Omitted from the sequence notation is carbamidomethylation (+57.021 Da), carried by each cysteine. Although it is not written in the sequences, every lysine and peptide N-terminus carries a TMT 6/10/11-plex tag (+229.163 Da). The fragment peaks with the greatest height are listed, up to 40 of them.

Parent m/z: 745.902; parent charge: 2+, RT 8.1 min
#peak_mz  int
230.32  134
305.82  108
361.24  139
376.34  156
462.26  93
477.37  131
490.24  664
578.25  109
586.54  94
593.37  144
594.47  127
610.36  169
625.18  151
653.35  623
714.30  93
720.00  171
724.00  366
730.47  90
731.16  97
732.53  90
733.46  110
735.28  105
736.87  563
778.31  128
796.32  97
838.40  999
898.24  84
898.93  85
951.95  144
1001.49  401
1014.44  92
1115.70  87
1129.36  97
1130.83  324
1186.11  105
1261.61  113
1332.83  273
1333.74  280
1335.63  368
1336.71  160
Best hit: MEYPYTTK (99%)
Modified residues: only the fixed ones
Monoisotopic mass: 1489.7892 Da
Explained intensity: 52%
Marked peaks: 361.24 b1, 376.34 y1, 462.26 a2, 477.37 y2, 490.24 b2, 578.25 y3, 653.35 b3, 736.87 prec-H2O²⁺, 838.40 y5, 1001.49 y6, 1014.44 b6, 1115.70 b7, 1130.83 y7

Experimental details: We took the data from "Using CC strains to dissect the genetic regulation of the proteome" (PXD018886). The sample analysed here came from Mus musculus. Sample details: material: liver; strain: Collaborative Cross inbred strains (mixed); mixed: 10 Collaborative Cross mice of both sexes plus pooled reference channel. The enzyme used for digestion was trypsin. The fragmentation method was CID, and the measurements were made on Orbitrap Fusion Lumos. Fragment m/z values are accurate only to about 0.5.